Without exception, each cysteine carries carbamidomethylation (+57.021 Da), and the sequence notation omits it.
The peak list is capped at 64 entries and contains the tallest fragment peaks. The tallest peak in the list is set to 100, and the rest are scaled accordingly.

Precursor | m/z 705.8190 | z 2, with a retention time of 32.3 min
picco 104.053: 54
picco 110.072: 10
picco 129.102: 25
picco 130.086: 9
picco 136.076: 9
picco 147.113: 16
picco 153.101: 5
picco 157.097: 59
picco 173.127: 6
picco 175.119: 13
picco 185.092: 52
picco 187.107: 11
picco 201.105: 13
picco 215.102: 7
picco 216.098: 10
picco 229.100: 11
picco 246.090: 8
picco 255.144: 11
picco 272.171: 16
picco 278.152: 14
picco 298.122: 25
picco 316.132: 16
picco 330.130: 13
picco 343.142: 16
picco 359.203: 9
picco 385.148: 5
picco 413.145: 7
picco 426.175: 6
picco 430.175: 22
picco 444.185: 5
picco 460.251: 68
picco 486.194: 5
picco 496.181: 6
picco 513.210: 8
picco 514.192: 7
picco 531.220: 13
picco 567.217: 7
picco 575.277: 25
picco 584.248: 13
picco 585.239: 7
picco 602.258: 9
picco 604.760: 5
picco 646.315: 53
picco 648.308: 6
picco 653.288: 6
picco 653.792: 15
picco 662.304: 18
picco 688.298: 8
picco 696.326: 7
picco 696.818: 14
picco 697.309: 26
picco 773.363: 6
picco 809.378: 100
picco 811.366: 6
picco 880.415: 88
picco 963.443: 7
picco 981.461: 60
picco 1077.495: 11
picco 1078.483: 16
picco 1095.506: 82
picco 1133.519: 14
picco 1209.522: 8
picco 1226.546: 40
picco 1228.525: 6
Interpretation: SPMNTAYADTSPR, 0.99
PTMs: none; Elemental formula: C58H91N17O22S; Mass error: -0.8 ppm; Intensity explained: 82%; Cleavages seen: 12 of 12; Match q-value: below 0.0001; From protein: Protein stoned-B (A0A7M7TDC4); Residues: 562-574; Organism: Nasonia vitripennis; Precursor neutral mass: 1409.623 Da
Labelled peaks: 809.378 y7, 880.415 y8, 1095.506 y10, 460.251 y4, 981.461 y9, 157.097 a2, 104.053 imm(M), 646.315 y6, 185.092 b2, 1226.546 y11, 697.309 prec-NH3++, 298.122 b3-H2O, 575.277 y5, 430.175 b4, 662.304 y12++, 1078.483 y10-NH3, 343.142 int. PMN, 316.132 b3, 272.171 y2, 653.792 y12-NH3++, 696.818 prec-H2O++, 584.248 b6-H2O, 201.105 int. PM-CO, 175.119 y1, 531.220 b5, 229.100 int. PM, 255.144 y2-NH3, 1077.495 y10-H2O, 216.098 int. NT, 136.076 imm(Y), 602.258 b6, 359.203 y3, 513.210 b5-H2O, 1209.522 y11-NH3, 246.090 int. MN, 413.145 b4-NH3, 963.443 y9-H2O, 514.192 b5-NH3

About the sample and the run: Sample origin: Nasonia vitripennis. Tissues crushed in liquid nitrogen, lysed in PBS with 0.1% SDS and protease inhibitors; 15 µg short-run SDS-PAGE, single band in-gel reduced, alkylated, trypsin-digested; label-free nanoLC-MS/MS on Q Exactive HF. The proteins had been digested by trypsin. These spectra were measured on Q Exactive HF.